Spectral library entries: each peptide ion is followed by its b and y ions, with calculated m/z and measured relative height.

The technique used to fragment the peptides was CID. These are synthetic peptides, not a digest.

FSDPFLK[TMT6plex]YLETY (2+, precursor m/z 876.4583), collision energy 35
283.129 4.0% (y2)
350.135 2.0% (b3)
412.171 4.0% (y3)
447.187 1.0% (b4)
525.255 4.0% (y4)
532.803 2.0% (b7++)
579.834 1.0% (y7++)
594.256 4.0% (b5)
614.334 10.0% (b8++)
653.368 3.0% (y8++)
670.876 33.0% (b9++)
688.319 12.0% (y5)
701.895 26.0% (y9++)
707.340 13.0% (b6)
735.398 100.0% (b10++)
759.408 3.0% (y10++)
785.921 87.0% (b11++)
802.924 6.0% (y11++)
1045.577 29.0% (y6)
1064.598 34.0% (b7)
1158.661 7.0% (y7)
1227.661 20.0% (b8)
1305.729 2.0% (y8)
1340.745 30.0% (b9)
1402.782 4.0% (y9)
1469.788 9.0% (b10)

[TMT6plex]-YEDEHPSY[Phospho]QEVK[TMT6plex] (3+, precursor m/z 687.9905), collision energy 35
376.276 21.0% (y1)
452.206 5.0% (b5++)
475.344 15.0% (y2)
500.732 2.0% (b6++)
522.276 3.0% (b2)
531.757 4.0% (y6++)
544.248 5.0% (b7++)
580.284 100.0% (y7++)
604.387 14.0% (y3)
637.303 46.0% (b3)
665.763 10.0% (b8++)
713.334 7.0% (y9++)
729.792 11.0% (b9++)
732.445 12.0% (y4)
766.346 16.0% (b4)
770.848 10.0% (y10++)
794.314 22.0% (b10++)
835.369 2.0% (y11++)
843.848 11.0% (b11++)
903.405 52.0% (b5)
975.475 7.0% (y5)
1062.507 4.0% (y6)
1159.560 8.0% (y7)

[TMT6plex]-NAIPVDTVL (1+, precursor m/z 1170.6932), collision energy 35
344.213 9.0% (b1)
415.250 34.0% (b2)
528.334 100.0% (b3)
625.387 5.0% (b4)
643.366 8.0% (y6)
724.456 13.0% (b5)
756.450 2.0% (y7)
839.482 89.0% (b6)
940.530 23.0% (b7)
1039.599 48.0% (b8)

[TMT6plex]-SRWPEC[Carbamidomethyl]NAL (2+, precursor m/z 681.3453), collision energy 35
317.182 2.0% (y3)
378.721 2.0% (b4++)
443.243 18.0% (b5++)
473.303 12.0% (b2)
477.213 4.0% (y4)
523.258 11.0% (b6++)
580.279 92.0% (b7++)
606.255 4.0% (y5)
615.798 100.0% (b8++)
659.383 46.0% (b3)
703.308 10.0% (y6)
756.435 1.0% (b4)
885.478 9.0% (b5)
889.387 8.0% (y7)
1045.488 6.0% (y8)
1159.552 3.0% (b7)
1230.589 1.0% (b8)

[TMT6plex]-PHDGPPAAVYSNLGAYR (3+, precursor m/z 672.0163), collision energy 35
318.669 4.6% (b4++)
338.182 3.1% (y2)
367.195 24.6% (b5++)
409.219 6.2% (y3)
415.722 10.8% (b6++)
451.240 33.8% (b7++)
464.282 9.2% (b2)
466.241 32.3% (y4)
472.235 12.3% (y8++)
486.759 100.0% (b8++)
521.769 3.1% (y9++)
536.293 96.9% (b9++)
557.288 3.1% (y10++)
579.325 26.1% (y5)
592.807 3.1% (y11++)
617.825 41.5% (b10++)
636.330 29.2% (b4)
641.333 15.4% (y12++)
661.341 12.3% (b11++)
689.859 7.7% (y13++)
693.368 18.5% (y6)
718.362 23.1% (b12++)
733.383 6.2% (b5)
774.904 40.0% (b13++)
775.884 13.8% (y15++)
780.400 41.5% (y7)
803.415 13.8% (b14++)
830.436 3.1% (b6)
838.933 6.2% (b15++)
844.413 3.1% (y16++)
901.473 4.6% (b7)
920.465 20.0% (b16++)
943.463 61.5% (y8)
972.510 6.2% (b8)
1042.532 15.4% (y9)
1071.578 6.2% (b9)
1113.569 9.2% (y10)
1184.606 1.5% (y11)
1281.659 4.6% (y12)

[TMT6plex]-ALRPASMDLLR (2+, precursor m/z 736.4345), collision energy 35
288.203 1.0% (y2)
301.207 2.0% (b1)
401.287 82.0% (y3)
414.291 4.0% (b2)
516.314 3.0% (y4)
529.792 2.0% (y9++)
536.295 23.0% (b8++)
570.393 15.0% (b3)
586.334 3.0% (y10++)
592.837 13.0% (b9++)
647.354 1.0% (y5)
649.379 31.0% (b10++)
805.424 1.0% (y7)
825.514 1.0% (b6)
902.476 29.0% (y8)
956.555 3.0% (b7)
1071.582 100.0% (b8)
1184.666 6.0% (b9)
1297.750 28.0% (b10)

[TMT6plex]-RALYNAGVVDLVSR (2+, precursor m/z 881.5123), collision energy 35
361.219 2.0% (y3)
386.271 6.0% (b1)
394.237 2.0% (y7++)
457.308 10.0% (b2)
458.267 6.0% (y9++)
474.303 64.0% (y4)
488.282 5.0% (b7++)
515.288 2.0% (y10++)
537.817 7.0% (b8++)
570.393 1.0% (b3)
587.351 3.0% (b9++)
589.330 5.0% (y5)
596.820 5.0% (y11++)
644.864 49.0% (b10++)
653.362 2.0% (y12++)
688.399 8.0% (y6)
701.406 21.0% (b11++)
733.456 5.0% (b4)
750.940 14.0% (b12++)
787.467 6.0% (y7)
794.456 16.0% (b13++)
844.489 21.0% (y8)
847.499 10.0% (b5)
915.526 6.0% (y9)
918.536 4.0% (b6)
975.557 2.0% (b7)
1029.569 5.0% (y10)
1074.626 5.0% (b8)
1173.694 5.0% (b9)
1192.632 8.0% (y11)
1288.721 100.0% (b10)
1305.716 8.0% (y12)
1376.753 17.0% (y13)
1401.805 3.0% (b11)
1500.874 7.0% (b12)
1587.906 8.0% (b13)